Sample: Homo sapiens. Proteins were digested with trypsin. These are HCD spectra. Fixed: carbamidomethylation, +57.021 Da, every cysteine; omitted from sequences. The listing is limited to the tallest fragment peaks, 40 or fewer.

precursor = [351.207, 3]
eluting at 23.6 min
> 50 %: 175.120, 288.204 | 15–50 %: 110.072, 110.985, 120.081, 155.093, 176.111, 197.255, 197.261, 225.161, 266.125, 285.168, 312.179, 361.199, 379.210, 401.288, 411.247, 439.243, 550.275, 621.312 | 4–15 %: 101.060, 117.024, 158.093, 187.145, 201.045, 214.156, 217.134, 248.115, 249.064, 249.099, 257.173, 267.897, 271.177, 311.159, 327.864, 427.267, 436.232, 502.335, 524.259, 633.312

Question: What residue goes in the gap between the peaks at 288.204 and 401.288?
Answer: Subtraction gives 113.084, which matches the residue mass of leucine or isoleucine (L/I) (113.084).

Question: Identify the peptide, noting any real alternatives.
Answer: HQIGNTLIR (confidence 0.99)

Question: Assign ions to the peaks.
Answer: [(110.072, "imm(H)"), (158.093, "y1-NH3"), (175.120, "y1"), (248.115, "b2-H2O"), (249.099, "b2-NH3"), (266.125, "b2"), (271.177, "y2-NH3"), (288.204, "y2"), (361.199, "b3-H2O"), (379.210, "b3"), (401.288, "y3"), (436.232, "b4"), (502.335, "y4"), (550.275, "b5"), (633.312, "b6-H2O")]